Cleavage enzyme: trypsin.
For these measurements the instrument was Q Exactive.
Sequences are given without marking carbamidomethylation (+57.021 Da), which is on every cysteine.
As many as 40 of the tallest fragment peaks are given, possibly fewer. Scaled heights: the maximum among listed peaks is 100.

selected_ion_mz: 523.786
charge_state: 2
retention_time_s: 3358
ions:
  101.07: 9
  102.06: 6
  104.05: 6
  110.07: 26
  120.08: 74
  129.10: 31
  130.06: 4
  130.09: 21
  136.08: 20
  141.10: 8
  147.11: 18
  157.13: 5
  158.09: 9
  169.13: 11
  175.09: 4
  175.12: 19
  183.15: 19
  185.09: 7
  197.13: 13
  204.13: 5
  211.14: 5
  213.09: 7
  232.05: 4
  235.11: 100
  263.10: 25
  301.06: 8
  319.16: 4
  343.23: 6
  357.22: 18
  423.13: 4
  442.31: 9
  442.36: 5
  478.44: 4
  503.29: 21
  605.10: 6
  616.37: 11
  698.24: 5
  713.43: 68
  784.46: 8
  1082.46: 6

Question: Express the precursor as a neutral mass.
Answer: (m/z − 1.00728) × 2 = 1045.557 Da.

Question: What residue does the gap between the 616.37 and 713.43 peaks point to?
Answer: The step is 97.06; proline (P) has residue mass 97.05 and matches it.

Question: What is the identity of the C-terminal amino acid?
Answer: Arginine, R.

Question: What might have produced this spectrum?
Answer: DFAPLQSIR, 0.99

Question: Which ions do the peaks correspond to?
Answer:
101.07,imm. Q
120.08,imm. F
158.09,y1-NH3
175.12,y1
183.15,internal PL-CO
211.14,internal PL
235.11,a2
263.10,b2
357.22,y6 2+
503.29,y4
616.37,y5
713.43,y6
784.46,y7